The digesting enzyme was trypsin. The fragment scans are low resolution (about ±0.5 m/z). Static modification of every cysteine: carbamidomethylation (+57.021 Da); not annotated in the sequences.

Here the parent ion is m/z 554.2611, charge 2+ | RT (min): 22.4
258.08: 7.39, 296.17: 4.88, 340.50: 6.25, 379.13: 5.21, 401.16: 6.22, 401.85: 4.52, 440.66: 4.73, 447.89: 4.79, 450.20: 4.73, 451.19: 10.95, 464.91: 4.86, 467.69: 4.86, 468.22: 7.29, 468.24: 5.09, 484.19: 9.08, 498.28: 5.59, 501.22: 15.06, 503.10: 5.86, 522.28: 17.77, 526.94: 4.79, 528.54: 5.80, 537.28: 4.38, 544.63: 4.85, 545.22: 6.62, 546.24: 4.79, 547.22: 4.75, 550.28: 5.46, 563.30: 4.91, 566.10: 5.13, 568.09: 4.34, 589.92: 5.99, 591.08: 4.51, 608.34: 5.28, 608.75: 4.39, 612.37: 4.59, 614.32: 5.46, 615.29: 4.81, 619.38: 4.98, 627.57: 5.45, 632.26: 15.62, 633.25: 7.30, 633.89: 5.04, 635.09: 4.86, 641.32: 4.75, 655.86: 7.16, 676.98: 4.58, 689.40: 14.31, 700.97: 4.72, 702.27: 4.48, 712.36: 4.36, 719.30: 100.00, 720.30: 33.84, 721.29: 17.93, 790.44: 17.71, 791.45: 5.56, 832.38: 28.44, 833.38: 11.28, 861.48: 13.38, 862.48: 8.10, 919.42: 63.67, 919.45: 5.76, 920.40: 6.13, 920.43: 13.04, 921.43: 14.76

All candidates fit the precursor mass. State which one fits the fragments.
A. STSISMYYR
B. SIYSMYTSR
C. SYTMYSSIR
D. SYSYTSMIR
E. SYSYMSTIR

Option A.

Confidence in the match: 0.99
Fragment assignments: 501.22 (y3), 632.26 (y4), 719.30 (y5), 832.38 (y6), 919.42 (y7), 484.19 (y3-NH3), 702.27 (y5-NH3), 451.19 (y7-H2O++), 258.08 (b3-H2O), 633.25 (y4 isotope), 720.30 (y5 isotope), 833.38 (y6 isotope)